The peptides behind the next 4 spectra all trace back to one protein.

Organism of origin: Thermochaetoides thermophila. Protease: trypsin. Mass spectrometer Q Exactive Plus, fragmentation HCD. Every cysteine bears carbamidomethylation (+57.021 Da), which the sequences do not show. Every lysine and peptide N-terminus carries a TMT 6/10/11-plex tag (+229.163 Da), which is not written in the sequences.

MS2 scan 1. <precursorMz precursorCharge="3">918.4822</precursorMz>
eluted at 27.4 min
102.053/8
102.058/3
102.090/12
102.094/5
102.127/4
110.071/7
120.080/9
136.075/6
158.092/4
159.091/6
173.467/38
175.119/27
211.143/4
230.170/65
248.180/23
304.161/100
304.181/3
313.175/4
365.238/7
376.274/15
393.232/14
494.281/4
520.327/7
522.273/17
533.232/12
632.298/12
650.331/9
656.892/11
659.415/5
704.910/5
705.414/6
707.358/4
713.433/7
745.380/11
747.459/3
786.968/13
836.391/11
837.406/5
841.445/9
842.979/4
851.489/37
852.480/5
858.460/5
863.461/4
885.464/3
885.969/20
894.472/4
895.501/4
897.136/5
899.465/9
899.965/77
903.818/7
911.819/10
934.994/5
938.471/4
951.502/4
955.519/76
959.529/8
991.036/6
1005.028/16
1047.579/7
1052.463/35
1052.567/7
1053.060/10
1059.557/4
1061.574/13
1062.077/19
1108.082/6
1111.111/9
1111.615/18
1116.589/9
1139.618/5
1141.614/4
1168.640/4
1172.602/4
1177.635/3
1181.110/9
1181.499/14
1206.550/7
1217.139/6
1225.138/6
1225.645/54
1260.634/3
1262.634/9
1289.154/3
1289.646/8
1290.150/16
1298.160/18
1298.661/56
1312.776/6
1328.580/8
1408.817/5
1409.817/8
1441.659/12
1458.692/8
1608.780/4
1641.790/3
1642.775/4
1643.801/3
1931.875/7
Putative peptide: YEQGETDEFLKPIIVGGDER (firm)
Annotated peaks: 175.12 -> y1; 304.16 -> y2; 533.23 -> y5; 632.30 -> y6; 745.38 -> y7; 858.46 -> y8; 955.52 -> y9; 1312.78 -> y10; 656.89 -> y10^2+; 713.43 -> y11^2+; 786.97 -> y12^2+; 851.49 -> y13^2+; 959.53 -> y15^2+; 1052.57 -> y17^2+; 1116.59 -> y18^2+; 1181.11 -> y19^2+; 393.23 -> b1; 522.27 -> b2; 650.33 -> b3; 707.36 -> b4; 836.39 -> b5; 1052.46 -> b7; 1181.50 -> b8; 1328.58 -> b9; 1441.66 -> b10; 899.97 -> b11^2+; 1005.03 -> b13^2+; 1061.57 -> b14^2+; 1111.11 -> b15^2+; 1139.62 -> b16^2+; 1225.65 -> b18^2+; 1290.15 -> b19^2+; 158.09 -> y1-NH3; 841.45 -> y8-NH3; 1408.82 -> y11-NH3; 704.91 -> y11-NH3^2+; 842.98 -> y13-NH3^2+; 1108.08 -> y18-NH3^2+; 1172.60 -> y19-NH3^2+; 1053.06 -> b14-NH3^2+; 1217.14 -> b18-NH3^2+; 365.24 -> a1; 494.28 -> a2; 211.14 -> int(PI); 747.46 -> int(EFLK); 102.05 -> immonium E; 120.08 -> immonium F; 136.08 -> immonium Y; 230.17 -> whole tag; 705.41 -> y11-NH3^2+ isotope; 1062.08 -> b14^2+ isotope; 1111.62 -> b15^2+ isotope; 1409.82 -> y11-NH3 isotope

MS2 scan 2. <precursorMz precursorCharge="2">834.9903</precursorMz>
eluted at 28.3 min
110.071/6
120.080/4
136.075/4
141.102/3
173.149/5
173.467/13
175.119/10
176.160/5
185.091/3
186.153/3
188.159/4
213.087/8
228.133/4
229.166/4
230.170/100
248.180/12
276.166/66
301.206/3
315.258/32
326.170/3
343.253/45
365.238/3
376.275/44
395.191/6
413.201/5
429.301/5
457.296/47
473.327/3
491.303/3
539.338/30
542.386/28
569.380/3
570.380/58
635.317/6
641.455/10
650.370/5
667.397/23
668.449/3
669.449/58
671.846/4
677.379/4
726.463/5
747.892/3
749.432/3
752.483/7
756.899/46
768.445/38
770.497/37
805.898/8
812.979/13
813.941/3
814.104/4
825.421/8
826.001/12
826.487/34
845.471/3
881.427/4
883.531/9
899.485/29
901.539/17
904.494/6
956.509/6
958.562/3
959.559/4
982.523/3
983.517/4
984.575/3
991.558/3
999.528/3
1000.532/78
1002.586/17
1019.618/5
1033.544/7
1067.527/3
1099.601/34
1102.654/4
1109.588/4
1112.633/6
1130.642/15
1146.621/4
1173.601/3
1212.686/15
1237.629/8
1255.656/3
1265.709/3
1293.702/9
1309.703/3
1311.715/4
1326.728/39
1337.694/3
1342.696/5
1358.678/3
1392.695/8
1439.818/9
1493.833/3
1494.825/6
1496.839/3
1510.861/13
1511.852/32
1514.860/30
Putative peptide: INLVTMTQYK (firm)
Annotated peaks: 376.28 -> y1; 539.34 -> y2; 667.40 -> y3; 768.45 -> y4; 899.49 -> y5; 1000.53 -> y6; 1099.60 -> y7; 1212.69 -> y8; 1326.73 -> y9; 343.25 -> b1; 457.30 -> b2; 570.38 -> b3; 669.45 -> b4; 770.50 -> b5; 901.54 -> b6; 1002.59 -> b7; 1130.64 -> b8; 1293.70 -> b9; 650.37 -> y3-NH3; 982.52 -> y6-H2O; 1309.70 -> y9-NH3; 752.48 -> b5-H2O; 883.53 -> b6-H2O; 984.58 -> b7-H2O; 1112.63 -> b8-H2O; 315.26 -> a1; 429.30 -> a2; 542.39 -> a3; 641.46 -> a4; 1102.65 -> a8; 1265.71 -> a9; 228.13 -> int(NL); 136.08 -> immonium Y; 230.17 -> whole tag

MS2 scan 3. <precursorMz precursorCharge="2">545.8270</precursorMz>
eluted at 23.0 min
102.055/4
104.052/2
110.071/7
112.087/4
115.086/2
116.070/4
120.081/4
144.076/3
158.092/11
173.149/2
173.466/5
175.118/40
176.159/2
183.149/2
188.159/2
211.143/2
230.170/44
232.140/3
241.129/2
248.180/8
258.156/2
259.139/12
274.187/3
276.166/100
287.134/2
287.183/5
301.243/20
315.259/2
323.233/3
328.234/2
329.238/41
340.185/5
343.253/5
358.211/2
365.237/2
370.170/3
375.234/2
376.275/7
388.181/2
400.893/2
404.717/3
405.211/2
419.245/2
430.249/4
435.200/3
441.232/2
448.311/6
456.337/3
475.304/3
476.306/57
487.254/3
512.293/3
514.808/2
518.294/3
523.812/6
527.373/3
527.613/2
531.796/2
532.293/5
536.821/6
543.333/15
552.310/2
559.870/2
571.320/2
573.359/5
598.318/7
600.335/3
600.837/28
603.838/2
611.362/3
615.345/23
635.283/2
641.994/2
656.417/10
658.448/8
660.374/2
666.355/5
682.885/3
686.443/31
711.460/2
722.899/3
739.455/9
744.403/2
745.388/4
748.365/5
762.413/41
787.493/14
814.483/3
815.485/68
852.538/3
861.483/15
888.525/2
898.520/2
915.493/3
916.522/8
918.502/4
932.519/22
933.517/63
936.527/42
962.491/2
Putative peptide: VFPLETR (firm)
Annotated peaks: 175.12 -> y1; 276.17 -> y2; 405.21 -> y3; 518.29 -> y4; 615.35 -> y5; 762.41 -> y6; 329.24 -> b1; 476.31 -> b2; 573.36 -> b3; 686.44 -> b4; 815.49 -> b5; 158.09 -> y1-NH3; 258.16 -> y2-H2O; 259.14 -> y2-NH3; 388.18 -> y3-NH3; 598.32 -> y5-NH3; 744.40 -> y6-H2O; 745.39 -> y6-NH3; 898.52 -> b6-H2O; 301.24 -> a1; 448.31 -> a2; 658.45 -> a4; 787.49 -> a5; 536.82 -> precursor-H2O^2+; 183.15 -> int(PL-CO); 211.14 -> int(PL); 340.19 -> int(PLE); 358.21 -> int(FPL); 441.23 -> int(PLET); 487.25 -> int(FPLE); 102.06 -> immonium E; 112.09 -> immonium R-NH3; 120.08 -> immonium F; 230.17 -> whole tag

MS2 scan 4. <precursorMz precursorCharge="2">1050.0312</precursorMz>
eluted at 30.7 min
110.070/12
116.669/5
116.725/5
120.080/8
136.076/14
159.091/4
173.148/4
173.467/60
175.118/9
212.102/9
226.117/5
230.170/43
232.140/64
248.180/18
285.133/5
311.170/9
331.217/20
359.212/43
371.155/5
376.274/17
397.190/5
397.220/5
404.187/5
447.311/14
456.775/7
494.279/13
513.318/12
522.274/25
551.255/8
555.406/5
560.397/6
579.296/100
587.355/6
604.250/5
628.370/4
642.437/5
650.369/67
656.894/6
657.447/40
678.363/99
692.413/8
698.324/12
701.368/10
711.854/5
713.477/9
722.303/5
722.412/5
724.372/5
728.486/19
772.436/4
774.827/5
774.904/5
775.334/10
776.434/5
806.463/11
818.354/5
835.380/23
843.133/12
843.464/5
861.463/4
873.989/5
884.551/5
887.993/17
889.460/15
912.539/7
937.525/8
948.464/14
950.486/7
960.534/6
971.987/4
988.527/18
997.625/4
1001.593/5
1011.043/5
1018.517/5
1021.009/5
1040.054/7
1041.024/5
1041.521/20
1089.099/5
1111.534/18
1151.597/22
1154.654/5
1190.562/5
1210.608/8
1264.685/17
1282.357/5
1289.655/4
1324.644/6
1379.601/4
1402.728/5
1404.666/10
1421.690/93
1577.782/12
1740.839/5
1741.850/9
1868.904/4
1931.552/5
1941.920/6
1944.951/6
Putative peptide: EYGVPNVYIHFFGDGR (firm)
Annotated peaks: 175.12 -> y1; 232.14 -> y2; 404.19 -> y4; 551.26 -> y5; 698.32 -> y6; 835.38 -> y7; 948.46 -> y8; 1111.53 -> y9; 1324.64 -> y11; 1421.69 -> y12; 1577.78 -> y14; 1740.84 -> y15; 359.21 -> b1; 522.27 -> b2; 579.30 -> b3; 678.36 -> b4; 889.46 -> b6; 988.53 -> b7; 1151.60 -> b8; 1264.69 -> b9; 701.37 -> b10^2+; 774.90 -> b11^2+; 818.35 -> y7-NH3; 1404.67 -> y12-NH3; 331.22 -> a1; 494.28 -> a2; 650.37 -> a4; 861.46 -> a6; 960.53 -> a7; 1041.02 -> precursor-H2O^2+; 1041.52 -> precursor-NH3^2+; 212.10 -> int(PN); 285.13 -> int(HF); 311.17 -> int(VPN); 724.37 -> int(PNVYIH); 110.07 -> immonium H; 120.08 -> immonium F; 136.08 -> immonium Y; 230.17 -> whole tag; 1741.85 -> y15 isotope

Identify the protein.
2,3-bisphosphoglycerate-independent phosphoglycerate mutase (CTHT_0016420, G0S293, Chaetomium thermophilum).

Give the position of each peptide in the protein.
EYGVPNVYIHFFGDGR (143-158), YEQGETDEFLKPIIVGGDER (229-248), INLVTMTQYK (289-298), VFPLETR (350-356).

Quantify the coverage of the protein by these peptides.
Together they cover 53 out of 519 residues (10%).